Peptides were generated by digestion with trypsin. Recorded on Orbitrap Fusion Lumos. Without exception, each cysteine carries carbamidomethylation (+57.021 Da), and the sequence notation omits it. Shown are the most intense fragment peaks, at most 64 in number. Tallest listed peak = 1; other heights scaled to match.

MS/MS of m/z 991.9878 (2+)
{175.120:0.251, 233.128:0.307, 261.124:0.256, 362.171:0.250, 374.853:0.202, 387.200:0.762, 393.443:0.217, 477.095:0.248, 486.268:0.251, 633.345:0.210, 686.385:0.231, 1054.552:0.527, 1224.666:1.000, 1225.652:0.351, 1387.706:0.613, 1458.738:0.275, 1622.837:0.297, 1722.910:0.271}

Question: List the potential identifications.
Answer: PYTYAYGLGLNHFVPDR
Probability correct: 0.99

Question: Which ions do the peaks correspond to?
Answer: y11 at 1224.666; y3 at 387.200; y12 at 1387.706; y9 at 1054.552; a2 at 233.128; y13 at 1458.738; b2 at 261.124; y4 at 486.268; y1 at 175.120; b3 at 362.171; y5 at 633.345

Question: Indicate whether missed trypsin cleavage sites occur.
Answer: No missed sites.

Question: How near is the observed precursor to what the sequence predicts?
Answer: The error is -3.8 ppm, given a calculated m/z of 991.9916.

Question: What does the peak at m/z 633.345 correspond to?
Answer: At m/z 633.345: y5, corresponding to the last 5 residues (FVPDR), charge 1+.